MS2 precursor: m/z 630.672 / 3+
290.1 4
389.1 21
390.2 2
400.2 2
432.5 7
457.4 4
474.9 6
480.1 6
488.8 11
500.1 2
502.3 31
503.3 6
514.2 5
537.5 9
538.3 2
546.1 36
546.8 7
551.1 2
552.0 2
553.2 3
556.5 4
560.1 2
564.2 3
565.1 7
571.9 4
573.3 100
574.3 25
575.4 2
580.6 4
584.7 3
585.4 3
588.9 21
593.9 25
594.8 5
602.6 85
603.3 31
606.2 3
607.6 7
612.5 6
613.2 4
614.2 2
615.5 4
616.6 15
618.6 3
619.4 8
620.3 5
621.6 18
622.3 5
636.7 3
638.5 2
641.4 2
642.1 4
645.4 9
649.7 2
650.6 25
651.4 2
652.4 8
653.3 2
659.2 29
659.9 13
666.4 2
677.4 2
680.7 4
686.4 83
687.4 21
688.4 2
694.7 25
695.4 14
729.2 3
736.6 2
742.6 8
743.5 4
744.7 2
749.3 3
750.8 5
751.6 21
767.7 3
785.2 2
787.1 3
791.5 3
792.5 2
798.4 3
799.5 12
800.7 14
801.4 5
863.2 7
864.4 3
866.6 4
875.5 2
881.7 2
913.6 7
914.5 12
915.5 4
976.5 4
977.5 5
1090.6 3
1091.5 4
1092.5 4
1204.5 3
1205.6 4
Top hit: TGYKDSPNLN[Deamidated]LIALVDR - 0.50 / TGYKDSPN[Deamidated]LNLIALVDR - 0.45
Measured neutral mass: 1888.994 Da
Ions assigned (first sequence): [(290.1, "y2 +DR"), (389.1, "y3 +V"), (502.3, "y4 +L"), (573.3, "y5 +A"), (686.4, "y6 +I"), (799.5, "y7 +L"), (914.5, "y8 +N[Deamidated]"), (652.4, "b6"), (749.3, "b7 +P"), (976.5, "b9 +NL"), (488.8, "b9²⁺"), (1091.5, "b10 +N[Deamidated]"), (546.1, "b10²⁺"), (1204.5, "b11 +L"), (602.6, "b11²⁺"), (659.2, "b12²⁺ +I"), (694.7, "b13²⁺ +A"), (751.6, "b14²⁺ +L"), (800.7, "b15²⁺ +V"), (537.5, "b10-H2O²⁺"), (593.9, "b11-H2O²⁺"), (650.6, "b12-H2O²⁺"), (390.2, "y3+i"), (503.3, "y4+i"), (574.3, "y5+i"), (653.3, "b6+i"), (687.4, "y6+i"), (915.5, "y8+i")]

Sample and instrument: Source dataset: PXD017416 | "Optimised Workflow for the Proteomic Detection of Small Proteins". Experimental condition: organism: Bacillus subtilis; strain: 168 trp+; material: cells; extract: Arg-C digest; method: LTQ Orbitrap Elite, CID. Ion dissociation was performed by CID. Low-resolution MS/MS; allow 0.5 m/z on fragment masses.